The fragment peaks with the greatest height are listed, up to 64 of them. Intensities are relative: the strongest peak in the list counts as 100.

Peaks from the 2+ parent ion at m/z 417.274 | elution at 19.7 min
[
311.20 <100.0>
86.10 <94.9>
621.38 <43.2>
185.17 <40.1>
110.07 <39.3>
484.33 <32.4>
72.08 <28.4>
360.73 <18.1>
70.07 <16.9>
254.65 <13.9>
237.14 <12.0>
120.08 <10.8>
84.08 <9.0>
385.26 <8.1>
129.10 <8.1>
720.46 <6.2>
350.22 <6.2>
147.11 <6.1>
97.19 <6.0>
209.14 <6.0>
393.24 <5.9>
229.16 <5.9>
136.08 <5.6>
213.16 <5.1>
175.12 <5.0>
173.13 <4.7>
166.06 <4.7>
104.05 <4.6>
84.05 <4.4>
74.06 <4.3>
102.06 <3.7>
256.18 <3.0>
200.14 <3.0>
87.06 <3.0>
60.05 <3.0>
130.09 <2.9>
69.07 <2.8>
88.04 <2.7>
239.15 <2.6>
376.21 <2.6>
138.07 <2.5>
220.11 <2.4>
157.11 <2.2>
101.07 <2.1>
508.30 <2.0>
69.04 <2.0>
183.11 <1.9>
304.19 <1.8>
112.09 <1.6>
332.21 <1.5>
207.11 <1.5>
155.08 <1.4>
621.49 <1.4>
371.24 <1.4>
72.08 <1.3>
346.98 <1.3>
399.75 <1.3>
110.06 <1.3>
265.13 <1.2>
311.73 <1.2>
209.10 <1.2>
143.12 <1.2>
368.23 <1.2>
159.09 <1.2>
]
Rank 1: IVHPLVR (moderate, 75%)
Observed mass: 832.533 Da
Annotation: imm P at 70.07 | imm V at 72.08 | imm L/I at 86.10 | imm H at 110.07 | imm R-NH3 at 112.09 | y1-H2O at 157.11 | y1 at 175.12 | a2 at 185.17 | int. VH-CO at 209.14 | b2 at 213.16 | int. VH at 237.14 | y2-H2O at 256.18 | y5++ at 311.20 | b3-H2O at 332.21 | b3 at 350.22 | y6++ at 360.73 | y4 at 484.33 | y5 at 621.38 | y6 at 720.46

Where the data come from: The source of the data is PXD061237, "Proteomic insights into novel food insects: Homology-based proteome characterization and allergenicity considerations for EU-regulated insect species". Recorded for this sample: material: dried whole insect powder. Digestion enzyme: trypsin. Acquisition was done on Q Exactive HF.